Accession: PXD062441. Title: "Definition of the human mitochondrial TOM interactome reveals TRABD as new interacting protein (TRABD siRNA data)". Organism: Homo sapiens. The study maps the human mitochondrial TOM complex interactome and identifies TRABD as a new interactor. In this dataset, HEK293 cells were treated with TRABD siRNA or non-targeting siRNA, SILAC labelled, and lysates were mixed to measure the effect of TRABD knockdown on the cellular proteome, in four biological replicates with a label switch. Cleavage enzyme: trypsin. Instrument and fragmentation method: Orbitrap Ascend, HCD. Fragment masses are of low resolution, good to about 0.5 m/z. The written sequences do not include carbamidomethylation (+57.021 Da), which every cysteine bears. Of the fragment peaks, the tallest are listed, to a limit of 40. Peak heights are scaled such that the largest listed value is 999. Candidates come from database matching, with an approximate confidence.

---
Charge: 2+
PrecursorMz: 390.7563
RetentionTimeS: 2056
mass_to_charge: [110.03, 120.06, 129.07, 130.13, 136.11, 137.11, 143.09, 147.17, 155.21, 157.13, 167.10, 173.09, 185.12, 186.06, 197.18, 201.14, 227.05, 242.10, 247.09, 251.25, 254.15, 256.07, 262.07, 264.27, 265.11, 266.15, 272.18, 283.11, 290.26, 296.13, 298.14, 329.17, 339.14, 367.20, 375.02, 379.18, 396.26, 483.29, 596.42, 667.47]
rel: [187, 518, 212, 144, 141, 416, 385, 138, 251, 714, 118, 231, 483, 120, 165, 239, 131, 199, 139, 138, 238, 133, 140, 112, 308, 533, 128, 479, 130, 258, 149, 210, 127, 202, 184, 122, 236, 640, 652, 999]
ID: IALSIQK(+8)
Estimated probability: 99%
Runners-up: none close
Chemical formula: C29[13C]6H65N7[15N]2O10
Theoretical neutral mass: 779.4996 Da
Bonds covered: 6 of 6
Protein: Protein Smaug homolog 2 (SAMD4B, Q5PRF9)
Measured neutral mass: 779.498 Da
Annotation: y1 = 155.21, y2 = 283.11, y3 = 396.26, y4 = 483.29, y4^2 = 242.10, y5 = 596.42, y6 = 667.47, b2 = 185.12, b3 = 298.14, y1-H2O = 137.11, y2-H2O = 265.11, y3-NH3 = 379.18, b2-H2O = 167.10, b4-H2O = 367.20, a2 = 157.13